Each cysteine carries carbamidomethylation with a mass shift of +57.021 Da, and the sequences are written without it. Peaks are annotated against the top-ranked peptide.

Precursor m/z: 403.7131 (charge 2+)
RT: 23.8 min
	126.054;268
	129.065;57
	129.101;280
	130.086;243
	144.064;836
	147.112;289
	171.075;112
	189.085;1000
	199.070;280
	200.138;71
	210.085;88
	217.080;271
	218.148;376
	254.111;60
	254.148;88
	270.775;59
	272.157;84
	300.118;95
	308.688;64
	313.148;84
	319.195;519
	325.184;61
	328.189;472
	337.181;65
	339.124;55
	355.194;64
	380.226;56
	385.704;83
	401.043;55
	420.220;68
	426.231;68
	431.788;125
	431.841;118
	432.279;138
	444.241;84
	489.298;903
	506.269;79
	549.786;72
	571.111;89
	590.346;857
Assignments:
  147.112 y1
  218.148 y2
  319.195 y3
  432.279 y4
  489.298 y5
  590.346 y6
  217.080 b2
  129.101 y1-H2O
  130.086 y1-NH3
  200.138 y2-H2O
  199.070 b2-H2O
  300.118 b3-H2O
  189.085 a2
  254.148 int(TGL-H2O)
  272.157 int(TGL)
Potential peptides:
1. DTTGLTAK (confidence 99%)
Modifications: none; Theoretical neutral mass: 805.4181 Da; Precursor error: -8.1 ppm; Bond coverage: 6 of 7; Taxon: Homo sapiens; Observed mass: 805.412 Da; Order taken from the database: D1-T2

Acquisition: Taxonomy: Homo sapiens. The technique used to fragment the peptides was HCD.